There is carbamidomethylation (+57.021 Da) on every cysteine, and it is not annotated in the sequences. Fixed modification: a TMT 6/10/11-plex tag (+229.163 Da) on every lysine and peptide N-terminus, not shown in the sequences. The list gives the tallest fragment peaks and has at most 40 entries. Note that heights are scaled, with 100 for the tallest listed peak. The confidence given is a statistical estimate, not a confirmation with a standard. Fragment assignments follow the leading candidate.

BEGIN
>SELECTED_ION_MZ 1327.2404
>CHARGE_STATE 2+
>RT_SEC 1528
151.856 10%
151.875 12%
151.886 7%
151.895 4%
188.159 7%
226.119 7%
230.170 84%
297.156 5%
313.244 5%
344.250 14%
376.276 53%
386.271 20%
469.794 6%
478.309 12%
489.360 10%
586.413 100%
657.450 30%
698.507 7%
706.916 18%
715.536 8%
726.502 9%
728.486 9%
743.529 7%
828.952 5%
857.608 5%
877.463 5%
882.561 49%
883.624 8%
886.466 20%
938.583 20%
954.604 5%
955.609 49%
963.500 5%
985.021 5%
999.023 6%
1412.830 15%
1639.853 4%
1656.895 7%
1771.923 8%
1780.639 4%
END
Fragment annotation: 226.119 [int PGA], 230.170 [cleaved tag], 297.156 [int PGAA], 376.276 [y1], 386.271 [b1], 489.360 [y2], 586.413 [y3], 657.450 [y4], 715.536 [a2], 726.502 [b2-NH3], 728.486 [y5], 743.529 [b2], 828.952 [b10^2], 877.463 [b11-H2O^2], 882.561 [y7], 886.466 [b11^2], 938.583 [b4-NH3], 955.609 [b4], 963.500 [b13^2], 999.023 [b14^2], 1412.830 [b8], 1656.895 [b10], 1771.923 [b11]
Hits:
  RKPDQTLDEDDPGAAPLK - secure, 99%
Modifications: only the fixed ones
Molecular formula: C107[13C]12H196N27[15N]3O37
Precursor mass error: -1.1 ppm
Cleavages seen: 11 of 17
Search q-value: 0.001
Source protein: Basigin (Bsg, P26453)
Location: 352-369

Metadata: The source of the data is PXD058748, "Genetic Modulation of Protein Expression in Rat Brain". Organism(s): Rattus norvegicus. Sample conditions: material: whole brain. The peptides come from proteins digested with trypsin. Note that the data were acquired on Orbitrap Fusion with HCD fragmentation.